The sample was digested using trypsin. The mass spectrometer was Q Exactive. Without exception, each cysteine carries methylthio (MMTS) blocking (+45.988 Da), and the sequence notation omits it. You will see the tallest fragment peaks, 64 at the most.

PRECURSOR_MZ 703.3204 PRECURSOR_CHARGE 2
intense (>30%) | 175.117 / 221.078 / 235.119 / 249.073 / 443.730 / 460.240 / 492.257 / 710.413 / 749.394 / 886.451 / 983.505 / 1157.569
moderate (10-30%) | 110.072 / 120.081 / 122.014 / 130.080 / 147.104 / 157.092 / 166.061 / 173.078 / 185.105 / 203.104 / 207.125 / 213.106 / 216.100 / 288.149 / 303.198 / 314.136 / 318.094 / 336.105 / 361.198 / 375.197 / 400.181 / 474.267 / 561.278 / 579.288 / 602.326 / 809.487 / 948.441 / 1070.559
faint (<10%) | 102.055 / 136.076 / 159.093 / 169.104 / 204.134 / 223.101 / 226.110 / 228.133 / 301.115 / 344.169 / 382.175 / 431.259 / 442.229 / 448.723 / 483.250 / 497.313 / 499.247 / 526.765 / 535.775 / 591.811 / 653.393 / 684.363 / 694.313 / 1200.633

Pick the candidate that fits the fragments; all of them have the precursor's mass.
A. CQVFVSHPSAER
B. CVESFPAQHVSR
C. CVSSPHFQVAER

Result: C, CVSSPHFQVAER. In terms of matched b and y ions, the counts are 2 for A, 4 for B and 14 for C.

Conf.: 0.99
Explained peaks:
m/z 175.12: y(1)
m/z 375.20: y(3)
m/z 474.27: y(4)
m/z 602.33: y(5)
m/z 749.39: y(6)
m/z 886.45: y(7)
m/z 443.73: y(7)^2+
m/z 983.51: y(8)
m/z 492.26: y(8)^2+
m/z 535.78: y(9)^2+
m/z 1157.57: y(10)
m/z 579.29: y(10)^2+
m/z 249.07: b(2)
m/z 336.11: b(3)
m/z 483.25: y(8)-18^2+
m/z 526.77: y(9)-18^2+
m/z 318.09: b(3)-18
m/z 221.08: a(2)
m/z 694.31: prec-18^2+
m/z 207.13: int PH-28
m/z 228.13: int QV
m/z 235.12: int PH
m/z 102.06: imm(E)
m/z 110.07: imm(H)
m/z 120.08: imm(F)